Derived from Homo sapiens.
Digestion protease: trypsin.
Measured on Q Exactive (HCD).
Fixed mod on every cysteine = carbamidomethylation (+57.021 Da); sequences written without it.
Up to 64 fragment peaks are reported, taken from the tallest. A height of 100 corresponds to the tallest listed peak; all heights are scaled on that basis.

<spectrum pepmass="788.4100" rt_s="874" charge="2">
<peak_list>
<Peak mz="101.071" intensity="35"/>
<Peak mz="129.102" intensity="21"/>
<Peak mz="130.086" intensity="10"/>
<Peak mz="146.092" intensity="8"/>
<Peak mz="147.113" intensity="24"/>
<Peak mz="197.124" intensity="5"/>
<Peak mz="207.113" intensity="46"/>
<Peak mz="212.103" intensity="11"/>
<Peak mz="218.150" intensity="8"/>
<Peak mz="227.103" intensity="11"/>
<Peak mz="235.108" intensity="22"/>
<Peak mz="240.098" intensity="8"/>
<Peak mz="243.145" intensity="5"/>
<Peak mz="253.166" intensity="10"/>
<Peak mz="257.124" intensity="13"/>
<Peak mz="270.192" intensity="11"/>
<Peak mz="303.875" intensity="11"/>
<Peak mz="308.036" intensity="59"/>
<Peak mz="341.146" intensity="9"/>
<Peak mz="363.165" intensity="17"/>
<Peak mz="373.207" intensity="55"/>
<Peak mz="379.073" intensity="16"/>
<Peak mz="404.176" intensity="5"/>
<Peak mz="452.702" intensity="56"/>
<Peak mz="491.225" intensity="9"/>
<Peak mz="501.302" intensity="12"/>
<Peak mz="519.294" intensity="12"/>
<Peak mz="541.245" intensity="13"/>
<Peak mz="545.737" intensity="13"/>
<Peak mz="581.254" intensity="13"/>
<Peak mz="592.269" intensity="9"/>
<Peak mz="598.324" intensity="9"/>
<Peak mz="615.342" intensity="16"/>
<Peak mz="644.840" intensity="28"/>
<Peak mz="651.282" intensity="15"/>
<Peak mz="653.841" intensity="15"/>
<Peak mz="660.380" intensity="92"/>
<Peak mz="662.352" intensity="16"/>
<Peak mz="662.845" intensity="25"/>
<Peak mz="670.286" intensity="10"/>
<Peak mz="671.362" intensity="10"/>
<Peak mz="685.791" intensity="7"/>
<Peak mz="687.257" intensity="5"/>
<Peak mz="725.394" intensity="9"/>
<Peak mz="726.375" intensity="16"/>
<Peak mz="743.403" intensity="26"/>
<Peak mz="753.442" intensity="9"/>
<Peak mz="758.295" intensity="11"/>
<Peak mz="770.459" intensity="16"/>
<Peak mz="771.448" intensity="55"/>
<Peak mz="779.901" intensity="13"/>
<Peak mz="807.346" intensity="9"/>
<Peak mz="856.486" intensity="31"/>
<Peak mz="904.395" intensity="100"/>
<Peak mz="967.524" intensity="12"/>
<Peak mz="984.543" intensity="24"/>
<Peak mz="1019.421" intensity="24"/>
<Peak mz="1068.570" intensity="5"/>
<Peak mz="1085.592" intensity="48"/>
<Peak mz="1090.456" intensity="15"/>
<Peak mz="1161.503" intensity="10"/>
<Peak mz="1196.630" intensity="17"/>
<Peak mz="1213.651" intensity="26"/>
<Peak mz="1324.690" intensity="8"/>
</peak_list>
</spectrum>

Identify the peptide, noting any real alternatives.
SFQQTQIQNKPEK
Certainty: confident, 99%

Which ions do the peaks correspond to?
101.071 = Q immonium, 129.102 = y_1-H2O, 130.086 = y_1-NH3, 147.113 = y_1, 207.113 = a_2, 235.108 = b_2, 363.165 = b_3, 373.207 = y_3, 491.225 = b_4, 501.302 = y_4, 592.269 = b_5, 598.324 = y_5-NH3, 615.342 = y_5, 662.352 = y_11-H2O^2, 662.845 = y_11-NH3^2, 671.362 = y_11^2, 725.394 = y_6-H2O, 726.375 = y_6-NH3, 743.403 = y_6, 779.901 = parent-NH3^2, 856.486 = y_7, 967.524 = y_8-NH3, 984.543 = y_8, 1068.570 = y_9-NH3, 1085.592 = y_9, 1196.630 = y_10-NH3, 1213.651 = y_10, 1324.690 = y_11-NH3

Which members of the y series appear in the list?
y1, y3, y4, y5, y6, y7, y8, y9, y10 and y11.

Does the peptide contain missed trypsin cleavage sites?
No.